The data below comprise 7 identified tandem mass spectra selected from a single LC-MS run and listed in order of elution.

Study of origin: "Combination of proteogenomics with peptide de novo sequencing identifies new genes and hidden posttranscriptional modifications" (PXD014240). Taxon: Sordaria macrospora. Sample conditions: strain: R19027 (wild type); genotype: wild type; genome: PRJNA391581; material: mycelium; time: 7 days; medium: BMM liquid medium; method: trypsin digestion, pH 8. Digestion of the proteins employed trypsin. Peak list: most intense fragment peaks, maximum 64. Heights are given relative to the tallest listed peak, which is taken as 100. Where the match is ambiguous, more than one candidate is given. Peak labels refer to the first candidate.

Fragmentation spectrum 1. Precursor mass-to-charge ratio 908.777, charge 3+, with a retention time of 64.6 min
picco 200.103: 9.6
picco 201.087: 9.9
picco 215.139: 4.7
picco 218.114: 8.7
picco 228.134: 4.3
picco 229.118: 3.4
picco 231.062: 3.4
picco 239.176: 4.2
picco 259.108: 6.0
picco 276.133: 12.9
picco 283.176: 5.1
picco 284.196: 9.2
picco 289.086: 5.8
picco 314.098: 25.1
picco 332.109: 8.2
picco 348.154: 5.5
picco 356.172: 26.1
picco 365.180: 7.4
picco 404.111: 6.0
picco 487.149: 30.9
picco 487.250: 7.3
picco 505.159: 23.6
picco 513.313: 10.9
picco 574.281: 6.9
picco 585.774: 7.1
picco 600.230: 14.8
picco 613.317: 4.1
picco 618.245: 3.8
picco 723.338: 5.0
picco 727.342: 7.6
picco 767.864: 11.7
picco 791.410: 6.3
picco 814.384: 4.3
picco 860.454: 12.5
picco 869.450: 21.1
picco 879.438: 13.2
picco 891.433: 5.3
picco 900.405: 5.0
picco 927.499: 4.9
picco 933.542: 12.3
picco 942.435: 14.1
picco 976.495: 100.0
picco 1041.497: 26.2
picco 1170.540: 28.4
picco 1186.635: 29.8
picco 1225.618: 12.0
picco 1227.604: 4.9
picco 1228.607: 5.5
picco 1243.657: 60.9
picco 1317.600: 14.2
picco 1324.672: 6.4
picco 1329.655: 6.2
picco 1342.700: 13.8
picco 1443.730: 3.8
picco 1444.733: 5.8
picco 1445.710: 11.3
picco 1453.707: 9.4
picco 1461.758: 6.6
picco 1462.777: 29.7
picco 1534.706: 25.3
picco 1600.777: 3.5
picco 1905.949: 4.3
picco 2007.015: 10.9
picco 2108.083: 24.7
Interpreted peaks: y8 879.438; y9 976.495; y11 1186.635; y12 1243.657; b2 289.086; b3 404.111; b4 505.159; b5 618.245; y12-H2O++ 613.317; b4-H2O 487.149; b5-H2O 600.230; internal DDT-H2O 314.098; internal DDT 332.109
Top hit: [Acetyl]-MDDTITTTGTTTTVGPLPPTTGPHNR [0.90]
Mods: acetylation on the N-terminus; Calculated mass: 2723.3072 Da; Organism: Sordaria macrospora

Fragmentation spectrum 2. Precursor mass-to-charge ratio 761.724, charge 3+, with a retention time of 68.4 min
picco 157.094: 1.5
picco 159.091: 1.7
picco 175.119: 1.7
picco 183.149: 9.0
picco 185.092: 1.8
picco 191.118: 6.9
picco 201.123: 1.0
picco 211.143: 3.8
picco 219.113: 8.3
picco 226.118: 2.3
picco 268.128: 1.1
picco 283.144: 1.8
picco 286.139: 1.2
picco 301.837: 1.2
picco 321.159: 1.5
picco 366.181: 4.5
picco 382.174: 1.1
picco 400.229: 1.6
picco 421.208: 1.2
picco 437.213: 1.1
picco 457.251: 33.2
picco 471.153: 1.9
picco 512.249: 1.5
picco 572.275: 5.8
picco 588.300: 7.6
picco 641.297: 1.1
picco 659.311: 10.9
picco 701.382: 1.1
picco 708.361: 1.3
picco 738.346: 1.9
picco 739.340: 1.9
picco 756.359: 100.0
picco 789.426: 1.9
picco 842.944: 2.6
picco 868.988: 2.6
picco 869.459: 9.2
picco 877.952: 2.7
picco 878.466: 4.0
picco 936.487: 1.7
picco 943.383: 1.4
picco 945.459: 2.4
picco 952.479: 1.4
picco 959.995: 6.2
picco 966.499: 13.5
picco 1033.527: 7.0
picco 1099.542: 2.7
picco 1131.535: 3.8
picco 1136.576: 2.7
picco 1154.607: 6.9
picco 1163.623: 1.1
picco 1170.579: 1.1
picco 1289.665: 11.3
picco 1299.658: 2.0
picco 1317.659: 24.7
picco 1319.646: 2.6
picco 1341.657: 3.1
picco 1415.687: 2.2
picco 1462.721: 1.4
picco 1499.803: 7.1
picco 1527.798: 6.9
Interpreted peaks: y1 175.119; y4 400.229; y5 457.251; y6 572.275; y7 659.311; y8 756.359; y10 966.499; b2 219.113; b3 366.181; b7 869.459; b10 1154.607; b11 1317.659; b13 1527.798; y7-H2O 641.297; y8-H2O 738.346; y8-NH3 739.340; b10-H2O 1136.576; b11-H2O 1299.658; a2 191.118; a11 1289.665; a13 1499.803; internal PI-CO 183.149; internal PS 185.092; internal PI 211.143; internal GPA 226.118; internal PTS-H2O 268.128; internal PTS 286.139; internal AFY 382.174
Top hit: FAFYALRPTSYPIPSDGPAGR [0.98]
Mods: none; Calculated mass: 2282.1484 Da; Organism: Sordaria macrospora

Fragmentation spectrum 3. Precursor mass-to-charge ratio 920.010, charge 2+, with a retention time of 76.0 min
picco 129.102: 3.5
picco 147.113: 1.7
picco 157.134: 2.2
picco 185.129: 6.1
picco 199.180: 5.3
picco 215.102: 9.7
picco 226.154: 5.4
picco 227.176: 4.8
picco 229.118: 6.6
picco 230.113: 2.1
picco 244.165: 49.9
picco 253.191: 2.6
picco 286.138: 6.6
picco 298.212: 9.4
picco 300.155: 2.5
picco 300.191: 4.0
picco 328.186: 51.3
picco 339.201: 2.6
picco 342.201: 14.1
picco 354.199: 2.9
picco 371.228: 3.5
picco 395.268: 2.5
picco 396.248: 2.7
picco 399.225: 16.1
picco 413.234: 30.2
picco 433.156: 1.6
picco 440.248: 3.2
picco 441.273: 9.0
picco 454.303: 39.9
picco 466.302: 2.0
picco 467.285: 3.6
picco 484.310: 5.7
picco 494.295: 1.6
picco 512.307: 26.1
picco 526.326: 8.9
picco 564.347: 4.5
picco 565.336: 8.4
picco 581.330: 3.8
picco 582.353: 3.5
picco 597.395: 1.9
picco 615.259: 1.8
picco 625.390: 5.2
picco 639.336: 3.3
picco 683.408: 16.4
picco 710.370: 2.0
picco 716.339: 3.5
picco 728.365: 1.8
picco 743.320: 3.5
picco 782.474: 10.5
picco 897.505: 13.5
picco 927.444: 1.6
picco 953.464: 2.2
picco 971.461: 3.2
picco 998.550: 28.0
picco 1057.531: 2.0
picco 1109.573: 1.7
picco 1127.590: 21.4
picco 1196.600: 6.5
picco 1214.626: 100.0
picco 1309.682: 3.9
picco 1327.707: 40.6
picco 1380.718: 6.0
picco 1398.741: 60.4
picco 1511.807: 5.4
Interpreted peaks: y1 147.113; y2 244.165; y4 454.303; y5 582.353; y6 683.408; y7 782.474; y8 897.505; y9 998.550; y10 1127.590; y11 1214.626; y12 1327.707; y13 1398.741; b2 215.102; b3 328.186; b4 441.273; b5 512.307; b6 625.390; b10 1057.531; y1-H2O 129.102; y2-H2O 226.154; y5-NH3 565.336; y8-H2O++ 440.248; y10-H2O 1109.573; b5-H2O 494.295; a3 300.191; a5 484.310; a6 597.395; internal IA-CO 157.134; internal IA 185.129; internal LI-CO 199.180; internal LI 227.176; internal DL 229.118; internal TQ 230.113; internal LIA 298.212; internal QPI 339.201; internal DLI 342.201; internal SETD 433.156
Top hit: VDLIALSETDVTQPIPK [0.99]
Mods: none; Calculated mass: 1838.0037 Da; Organism: Sordaria macrospora

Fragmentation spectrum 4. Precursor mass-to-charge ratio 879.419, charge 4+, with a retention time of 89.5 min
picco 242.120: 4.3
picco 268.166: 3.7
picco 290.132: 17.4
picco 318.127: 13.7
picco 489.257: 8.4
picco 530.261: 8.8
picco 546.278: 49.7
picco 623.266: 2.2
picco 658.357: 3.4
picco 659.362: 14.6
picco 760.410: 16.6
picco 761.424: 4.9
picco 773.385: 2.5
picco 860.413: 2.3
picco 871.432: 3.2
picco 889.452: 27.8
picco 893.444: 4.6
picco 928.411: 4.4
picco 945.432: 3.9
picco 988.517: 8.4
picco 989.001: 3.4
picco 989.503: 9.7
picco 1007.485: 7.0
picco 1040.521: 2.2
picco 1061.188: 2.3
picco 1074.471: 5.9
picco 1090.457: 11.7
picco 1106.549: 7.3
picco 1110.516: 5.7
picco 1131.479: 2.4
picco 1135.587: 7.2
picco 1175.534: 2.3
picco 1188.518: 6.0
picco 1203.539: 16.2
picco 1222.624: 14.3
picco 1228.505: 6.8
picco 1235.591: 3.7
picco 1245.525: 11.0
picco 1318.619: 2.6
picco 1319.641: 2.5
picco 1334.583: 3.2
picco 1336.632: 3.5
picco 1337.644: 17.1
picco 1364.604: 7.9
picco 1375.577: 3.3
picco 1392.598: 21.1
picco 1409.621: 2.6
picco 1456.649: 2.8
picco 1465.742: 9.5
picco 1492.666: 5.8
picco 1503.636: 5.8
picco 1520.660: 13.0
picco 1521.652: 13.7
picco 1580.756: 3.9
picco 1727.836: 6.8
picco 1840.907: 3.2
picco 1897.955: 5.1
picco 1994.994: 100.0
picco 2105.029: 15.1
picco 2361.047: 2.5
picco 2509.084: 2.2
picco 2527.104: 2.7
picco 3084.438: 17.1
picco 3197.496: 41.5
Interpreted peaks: y4 489.257; y5 546.278; y6 659.362; y7 760.410; y8 889.452; y9 988.517; y10 1135.587; y11 1222.624; y12 1337.644; y13 1465.742; y14 1580.756; y15 1727.836; y16 1840.907; y17 1897.955; y18 1994.994; y28 3084.438; y29 3197.496; b2 318.127; b8 945.432; b9 1074.471; b10 1188.518; b11 1245.525; b11++ 623.266; b12 1392.598; b13 1520.660; b22 2527.104; y8-H2O 871.432; y12-H2O 1319.641; y18-H2O++ 989.001; y19-H2O 2105.029; b11-NH3 1228.505; b12-NH3 1375.577; b13-NH3 1503.636; a2 290.132; a12 1364.604; a13 1492.666; internal PGL 268.166; internal PGLFD 530.261; internal PGLFDK 658.357; b13 isotope 1521.652
Top hit: WMIGGREDENGFQPGLFDKDSFVETLGGWAR [0.99]
Mods: none; Calculated mass: 3513.6412 Da; Organism: Sordaria macrospora

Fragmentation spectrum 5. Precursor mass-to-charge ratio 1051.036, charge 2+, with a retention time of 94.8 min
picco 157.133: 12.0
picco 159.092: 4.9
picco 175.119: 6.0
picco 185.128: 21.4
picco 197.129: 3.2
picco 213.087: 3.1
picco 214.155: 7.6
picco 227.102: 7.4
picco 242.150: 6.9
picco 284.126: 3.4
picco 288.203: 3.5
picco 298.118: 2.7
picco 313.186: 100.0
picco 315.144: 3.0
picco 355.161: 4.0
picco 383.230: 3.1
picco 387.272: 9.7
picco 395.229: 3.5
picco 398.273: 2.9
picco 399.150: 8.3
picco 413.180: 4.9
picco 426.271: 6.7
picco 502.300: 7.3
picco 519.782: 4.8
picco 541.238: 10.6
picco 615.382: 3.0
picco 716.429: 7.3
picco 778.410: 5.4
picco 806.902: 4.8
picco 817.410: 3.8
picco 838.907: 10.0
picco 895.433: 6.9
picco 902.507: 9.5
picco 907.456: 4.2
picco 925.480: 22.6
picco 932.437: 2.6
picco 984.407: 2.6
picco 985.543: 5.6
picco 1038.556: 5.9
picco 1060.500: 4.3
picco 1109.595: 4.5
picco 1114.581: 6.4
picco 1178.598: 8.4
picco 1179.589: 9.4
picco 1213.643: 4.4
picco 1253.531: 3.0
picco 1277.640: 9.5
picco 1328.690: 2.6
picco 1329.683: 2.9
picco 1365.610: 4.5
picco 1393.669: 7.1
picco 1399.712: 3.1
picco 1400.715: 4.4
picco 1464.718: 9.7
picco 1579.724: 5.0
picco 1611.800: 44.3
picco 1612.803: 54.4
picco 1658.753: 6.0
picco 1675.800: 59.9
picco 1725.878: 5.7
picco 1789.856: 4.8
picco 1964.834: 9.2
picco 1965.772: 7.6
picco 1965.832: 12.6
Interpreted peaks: y1 175.119; y2 288.203; y3 387.272; y4 502.300; y5 615.382; y6 716.429; y7 902.507; y14 1675.800; b2 185.128; b3 313.186; b4 426.271; y8-CH4SO 985.543; y9-CH4SO 1114.581; y11-CH4SO 1328.690; y12-CH4SO 1399.712; y14-CH4SO 1611.800; a2 157.133; a4 398.273; internal PD 213.087; internal LQ-CO 214.155; internal LQ 242.150; internal PDA 284.126; internal PDAD 399.150; immonium W 159.092; y11-CH4SO isotope 1329.683; y12-CH4SO isotope 1400.715; y14-CH4SO isotope 1612.803
Top hit: ALQIPDADVEM[Oxidation]WTIDVIR [0.99]
Mods: oxidation on M11; Calculated mass: 2100.0561 Da; Organism: Sordaria macrospora

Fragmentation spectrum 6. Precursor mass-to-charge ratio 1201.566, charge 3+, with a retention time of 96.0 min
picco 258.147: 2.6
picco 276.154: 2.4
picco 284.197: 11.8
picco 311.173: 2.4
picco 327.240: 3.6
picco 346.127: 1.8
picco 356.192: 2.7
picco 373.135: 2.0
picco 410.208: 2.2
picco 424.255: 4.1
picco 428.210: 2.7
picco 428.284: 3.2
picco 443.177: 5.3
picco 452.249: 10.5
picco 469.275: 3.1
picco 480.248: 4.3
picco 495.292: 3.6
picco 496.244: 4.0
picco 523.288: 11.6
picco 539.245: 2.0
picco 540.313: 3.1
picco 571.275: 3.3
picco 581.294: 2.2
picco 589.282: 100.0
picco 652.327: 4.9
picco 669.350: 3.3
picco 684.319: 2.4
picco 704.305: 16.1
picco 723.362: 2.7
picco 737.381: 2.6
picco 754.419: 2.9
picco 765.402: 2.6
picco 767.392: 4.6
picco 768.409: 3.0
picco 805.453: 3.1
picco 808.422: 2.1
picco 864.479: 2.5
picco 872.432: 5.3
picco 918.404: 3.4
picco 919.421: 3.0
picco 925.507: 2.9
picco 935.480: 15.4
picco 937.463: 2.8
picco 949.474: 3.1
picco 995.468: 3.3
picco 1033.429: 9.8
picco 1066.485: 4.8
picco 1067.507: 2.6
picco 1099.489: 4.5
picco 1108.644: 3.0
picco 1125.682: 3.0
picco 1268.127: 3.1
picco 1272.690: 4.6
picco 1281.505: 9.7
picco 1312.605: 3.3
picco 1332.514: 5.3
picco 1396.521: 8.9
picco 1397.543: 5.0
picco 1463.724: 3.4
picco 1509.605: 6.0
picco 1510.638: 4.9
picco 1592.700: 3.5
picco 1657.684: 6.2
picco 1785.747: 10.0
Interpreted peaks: y2 276.154; y5 589.282; y6 704.305; y8 918.404; y9 1033.429; y11 1281.505; y12 1396.521; y13 1509.605; y15 1785.747; b3 284.197; b5 469.275; b6 540.313; b7 669.350; y2-H2O 258.147; y5-H2O 571.275; y14-CH4SO 1592.700; b5-NH3 452.249; b6-NH3 523.288; b7-NH3 652.327; b8-NH3 765.402; b9-NH3 864.479; internal GLAN 356.192; internal NAEL 428.210; internal PSEE 443.177
Top hit: LGLANAELVAPHLGNFAEEFLDTM[Oxidation]DDVDPSEEK [0.90]
Mods: oxidation on M24; Calculated mass: 3601.6770 Da; Organism: Sordaria macrospora

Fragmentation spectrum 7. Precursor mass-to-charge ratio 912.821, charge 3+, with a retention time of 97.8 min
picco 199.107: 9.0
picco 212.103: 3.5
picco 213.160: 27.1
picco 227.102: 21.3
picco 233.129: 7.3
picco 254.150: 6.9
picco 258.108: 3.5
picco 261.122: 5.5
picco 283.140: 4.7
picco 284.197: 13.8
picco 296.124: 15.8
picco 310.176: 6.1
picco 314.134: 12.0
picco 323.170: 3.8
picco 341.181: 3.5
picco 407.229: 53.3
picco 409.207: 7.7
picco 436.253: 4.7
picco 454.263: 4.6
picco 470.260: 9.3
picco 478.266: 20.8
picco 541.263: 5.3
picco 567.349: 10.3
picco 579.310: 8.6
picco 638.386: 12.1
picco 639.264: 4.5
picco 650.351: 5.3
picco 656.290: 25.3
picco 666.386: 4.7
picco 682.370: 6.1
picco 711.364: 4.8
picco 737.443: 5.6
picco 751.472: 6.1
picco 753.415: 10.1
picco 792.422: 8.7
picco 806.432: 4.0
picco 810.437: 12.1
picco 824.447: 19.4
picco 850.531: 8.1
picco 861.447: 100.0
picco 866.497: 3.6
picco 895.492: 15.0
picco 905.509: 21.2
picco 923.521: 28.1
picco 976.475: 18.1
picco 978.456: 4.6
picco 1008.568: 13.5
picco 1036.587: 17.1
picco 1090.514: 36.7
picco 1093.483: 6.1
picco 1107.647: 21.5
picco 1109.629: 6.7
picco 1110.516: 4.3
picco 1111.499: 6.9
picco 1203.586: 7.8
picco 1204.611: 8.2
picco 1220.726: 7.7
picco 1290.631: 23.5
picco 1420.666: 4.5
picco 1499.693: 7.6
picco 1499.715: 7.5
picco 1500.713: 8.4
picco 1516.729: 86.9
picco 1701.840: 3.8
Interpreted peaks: y2 310.176; y3 407.229; y4 478.266; y5 579.310; y6 650.351; y8 861.447; y9 976.475; y10 1090.514; y12 1290.631; y14 1516.729; b2 213.160; b3 284.197; b5 470.260; b7 666.386; b9 810.437; b10 923.521; b12 1107.647; b13 1220.726; y14-NH3 1499.693; b9-H2O 792.422; b10-H2O 905.509; a7 638.386; internal PE-CO 199.107; internal PN 212.103; internal PE 227.102; internal PY-CO 233.129; internal PVG 254.150; internal AAD 258.108; internal PY 261.122; internal PNA 283.140; internal PES-H2O 296.124; internal PES 314.134; internal PVGS 341.181; internal PVGSI 454.263; internal PESLN 541.263; internal PVGSIL 567.349; internal PESLND 656.290
Top hit: VIAADPVGSILALPESLNDPNATAPYK [0.99]
Mods: none; Calculated mass: 2735.4382 Da; Organism: Sordaria macrospora